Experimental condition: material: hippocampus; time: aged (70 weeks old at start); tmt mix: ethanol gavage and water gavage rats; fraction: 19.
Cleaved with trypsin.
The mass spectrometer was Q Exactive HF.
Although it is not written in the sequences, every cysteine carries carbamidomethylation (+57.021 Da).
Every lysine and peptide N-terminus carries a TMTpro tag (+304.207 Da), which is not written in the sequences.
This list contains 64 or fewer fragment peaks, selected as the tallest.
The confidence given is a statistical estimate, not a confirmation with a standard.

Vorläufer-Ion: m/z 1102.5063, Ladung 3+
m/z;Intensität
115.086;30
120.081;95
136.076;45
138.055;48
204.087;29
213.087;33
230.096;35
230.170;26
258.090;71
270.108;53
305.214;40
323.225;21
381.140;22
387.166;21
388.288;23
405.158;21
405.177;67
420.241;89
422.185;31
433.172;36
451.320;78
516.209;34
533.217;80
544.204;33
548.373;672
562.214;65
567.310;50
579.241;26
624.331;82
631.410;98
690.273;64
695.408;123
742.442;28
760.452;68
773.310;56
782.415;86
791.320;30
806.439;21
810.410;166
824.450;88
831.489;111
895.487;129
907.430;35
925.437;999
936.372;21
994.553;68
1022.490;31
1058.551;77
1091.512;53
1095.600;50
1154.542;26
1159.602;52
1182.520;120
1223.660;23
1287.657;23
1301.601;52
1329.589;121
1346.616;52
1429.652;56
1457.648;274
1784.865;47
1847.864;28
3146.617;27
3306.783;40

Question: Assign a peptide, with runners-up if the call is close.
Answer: DFGWDPCFQPDGYEQTYAEM(+15.99)PK, high, 99%

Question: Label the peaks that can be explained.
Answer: 451.32 = y1, 548.37 = y2, 695.41 = y3, 824.45 = y4, 895.49 = y5, 1058.55 = y6, 1159.60 = y7, 1287.66 = y8, 420.24 = b1, 567.31 = b2, 624.33 = b3, 810.41 = b4, 925.44 = b5, 1022.49 = b6, 1182.52 = b7, 1329.59 = b8, 1457.65 = b9, 631.41 = y3-64, 760.45 = y4-64, 806.44 = y4-18, 831.49 = y5-64, 994.55 = y6-64, 1095.60 = y7-64, 1223.66 = y8-64, 1784.87 = y13-64, 907.43 = b5-18, 782.42 = a4, 1301.60 = a8, 1429.65 = a9, 213.09 = int. DP, 230.10 = int. PC-28, 258.09 = int. PC, 270.11 = int. PDG, 405.16 = int. PCF, 433.17 = int. PDGY, 533.22 = int. PCFQ, 562.21 = int. PDGYE, 690.27 = int. PDGYEQ, 120.08 = immonium F, 136.08 = immonium Y, 305.21 = cleaved tag